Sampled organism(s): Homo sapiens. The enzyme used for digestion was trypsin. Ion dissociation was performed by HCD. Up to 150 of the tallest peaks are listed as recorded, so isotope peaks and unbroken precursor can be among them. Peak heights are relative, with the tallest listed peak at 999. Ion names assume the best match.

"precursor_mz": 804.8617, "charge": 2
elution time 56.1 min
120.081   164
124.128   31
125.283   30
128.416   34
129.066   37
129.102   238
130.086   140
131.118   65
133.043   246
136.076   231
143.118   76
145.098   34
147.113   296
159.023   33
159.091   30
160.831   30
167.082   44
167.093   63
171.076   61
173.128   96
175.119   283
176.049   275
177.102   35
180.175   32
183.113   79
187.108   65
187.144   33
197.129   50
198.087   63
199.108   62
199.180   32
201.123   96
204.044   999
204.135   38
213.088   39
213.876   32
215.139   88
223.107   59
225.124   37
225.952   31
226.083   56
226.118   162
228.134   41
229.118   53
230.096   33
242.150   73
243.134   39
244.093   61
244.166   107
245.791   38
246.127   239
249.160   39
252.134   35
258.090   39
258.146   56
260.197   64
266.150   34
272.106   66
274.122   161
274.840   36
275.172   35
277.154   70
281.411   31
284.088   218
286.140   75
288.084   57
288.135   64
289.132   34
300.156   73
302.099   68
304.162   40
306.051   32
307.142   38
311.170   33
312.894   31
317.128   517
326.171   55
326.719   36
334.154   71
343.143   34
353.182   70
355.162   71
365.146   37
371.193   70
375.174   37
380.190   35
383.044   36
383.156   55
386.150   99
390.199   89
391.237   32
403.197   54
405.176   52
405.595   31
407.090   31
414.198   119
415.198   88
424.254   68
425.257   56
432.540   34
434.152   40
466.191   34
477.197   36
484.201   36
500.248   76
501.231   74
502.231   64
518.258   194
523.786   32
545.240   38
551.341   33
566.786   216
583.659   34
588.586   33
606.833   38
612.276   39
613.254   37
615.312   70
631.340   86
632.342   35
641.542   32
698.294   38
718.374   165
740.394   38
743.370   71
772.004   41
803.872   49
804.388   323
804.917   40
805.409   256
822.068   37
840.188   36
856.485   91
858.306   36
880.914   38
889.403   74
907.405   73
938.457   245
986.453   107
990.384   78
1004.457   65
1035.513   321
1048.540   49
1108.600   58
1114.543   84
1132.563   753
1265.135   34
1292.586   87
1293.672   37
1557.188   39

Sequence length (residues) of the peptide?
Number of residues: 13.

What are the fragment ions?
ion	m/z
y1 +K	147.11
y3 +NE	390.20
y4 +Q	518.26
y5 +L	631.34
y6 +S	718.37
y8 +GY	938.46
y9 +P	1035.51
y10 +P	1132.56
y10(2+)	566.79
y11 +C[+57.0215]	1292.59
b1 +[+43.0058]-C[+57.0215]	204.04
b2 +I	317.13
y1-H2O	129.10
y1-NH3	130.09
y2-H2O	258.15
y4-H2O	500.25
y4-NH3	501.23
a1	176.05
a2	289.13
SL-CO internal	173.13
SL-H2O internal	183.11
SL internal	201.12
NE-H2O internal	226.08
C[+57.0215]P-CO internal	230.10
LQ internal	242.15
NE internal	244.09
IC[+57.0215]-CO internal	246.13
PPG internal	252.13
C[+57.0215]P internal	258.09
IC[+57.0215] internal	274.12
PGYS internal	405.18
PPGY internal	415.20
PPGYS internal	502.23
PPGYSL internal	615.31
Imm-C(cam)	133.04
Imm-Y	136.08
y5 13C	632.34

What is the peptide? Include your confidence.
[+43.0058]-C[+57.0215]IC[+57.0215]PPGYSLQNEK
Confidence: 99%

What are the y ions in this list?
y1, y3, y4, y5, y6, y8, y9, y10 and y11.